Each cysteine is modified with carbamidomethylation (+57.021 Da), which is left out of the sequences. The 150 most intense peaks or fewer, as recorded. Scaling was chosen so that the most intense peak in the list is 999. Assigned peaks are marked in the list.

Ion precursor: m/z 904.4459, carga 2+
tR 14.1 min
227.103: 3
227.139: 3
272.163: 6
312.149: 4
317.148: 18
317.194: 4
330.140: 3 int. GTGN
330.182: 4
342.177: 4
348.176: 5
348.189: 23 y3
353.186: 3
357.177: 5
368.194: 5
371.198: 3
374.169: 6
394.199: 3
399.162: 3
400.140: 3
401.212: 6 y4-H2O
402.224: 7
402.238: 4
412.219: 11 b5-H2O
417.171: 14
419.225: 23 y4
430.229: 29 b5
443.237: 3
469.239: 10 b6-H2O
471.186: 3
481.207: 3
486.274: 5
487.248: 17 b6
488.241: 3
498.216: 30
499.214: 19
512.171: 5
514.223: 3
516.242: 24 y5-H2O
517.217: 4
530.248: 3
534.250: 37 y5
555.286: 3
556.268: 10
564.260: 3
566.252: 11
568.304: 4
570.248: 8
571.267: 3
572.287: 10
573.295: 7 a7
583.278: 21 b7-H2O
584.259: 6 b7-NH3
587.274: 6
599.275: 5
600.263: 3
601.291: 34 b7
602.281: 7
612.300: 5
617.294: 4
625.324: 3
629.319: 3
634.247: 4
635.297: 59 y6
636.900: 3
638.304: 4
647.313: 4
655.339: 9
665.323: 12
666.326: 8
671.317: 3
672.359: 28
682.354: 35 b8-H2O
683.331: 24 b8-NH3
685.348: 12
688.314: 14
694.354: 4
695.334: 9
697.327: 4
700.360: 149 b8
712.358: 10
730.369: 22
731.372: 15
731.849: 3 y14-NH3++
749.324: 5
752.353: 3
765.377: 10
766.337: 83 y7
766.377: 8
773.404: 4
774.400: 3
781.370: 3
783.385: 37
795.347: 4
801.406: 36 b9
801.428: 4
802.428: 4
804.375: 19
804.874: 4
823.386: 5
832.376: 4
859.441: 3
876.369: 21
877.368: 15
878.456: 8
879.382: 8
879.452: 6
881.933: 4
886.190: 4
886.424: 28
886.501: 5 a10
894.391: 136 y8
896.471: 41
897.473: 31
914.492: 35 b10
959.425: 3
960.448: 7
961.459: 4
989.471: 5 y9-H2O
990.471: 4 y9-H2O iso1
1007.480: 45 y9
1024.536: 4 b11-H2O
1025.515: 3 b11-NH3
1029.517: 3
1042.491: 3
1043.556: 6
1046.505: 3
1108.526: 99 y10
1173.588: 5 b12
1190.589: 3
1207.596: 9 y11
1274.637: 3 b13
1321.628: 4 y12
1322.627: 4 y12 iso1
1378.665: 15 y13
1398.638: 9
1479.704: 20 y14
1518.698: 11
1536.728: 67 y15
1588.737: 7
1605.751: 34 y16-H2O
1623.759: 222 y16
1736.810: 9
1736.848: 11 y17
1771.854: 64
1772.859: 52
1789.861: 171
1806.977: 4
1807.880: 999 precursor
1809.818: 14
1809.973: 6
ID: AISGTGNVTIQMTDASNK, 99%
PTMs: none
Formula: C73H126N22O29S
Calculated mass: 1806.8782 Da
Bond coverage: 15 of 17
Protein: Outer membrane autotransporter barrel domain protein (Amuc_0687, B2UPY9)
Residues: 68-85
Taxon: Akkermansia muciniphila
Specificity: one end was not made by the enzyme

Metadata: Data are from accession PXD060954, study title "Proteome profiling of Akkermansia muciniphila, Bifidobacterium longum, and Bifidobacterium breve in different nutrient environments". Sample source (organism): Akkermansia muciniphila ATCC BAA-835. Sample conditions: strain: ATCC BAA-835; treatment: monoculture; medium: BHI base medium; material: cell pellet; time: 24 h. Proteins were proteolysed with trypsin. The peptides were measured on timsTOF Pro.